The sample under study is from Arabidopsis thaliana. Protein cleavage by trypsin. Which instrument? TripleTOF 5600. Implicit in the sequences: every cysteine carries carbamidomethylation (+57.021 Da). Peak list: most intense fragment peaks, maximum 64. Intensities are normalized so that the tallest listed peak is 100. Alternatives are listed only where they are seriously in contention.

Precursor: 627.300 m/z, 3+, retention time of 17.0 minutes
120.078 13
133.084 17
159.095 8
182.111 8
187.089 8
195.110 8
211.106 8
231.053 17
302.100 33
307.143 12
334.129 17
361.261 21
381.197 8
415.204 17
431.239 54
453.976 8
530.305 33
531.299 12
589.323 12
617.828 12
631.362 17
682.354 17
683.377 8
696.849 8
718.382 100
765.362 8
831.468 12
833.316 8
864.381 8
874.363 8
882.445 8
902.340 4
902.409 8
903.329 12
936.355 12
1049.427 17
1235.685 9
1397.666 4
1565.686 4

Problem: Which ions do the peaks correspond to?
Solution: 431.239 (y(3)); 530.305 (y(4)); 631.362 (y(5)); 718.382 (y(6)); 831.468 (y(7)); 696.849 (y(12)++); 302.100 (b(3)); 902.340 (b(8)); 1049.427 (b(9)); 874.363 (a(8)); 120.078 (imm(F))

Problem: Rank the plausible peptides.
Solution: DDAWLDGEFISTVQQR (99%)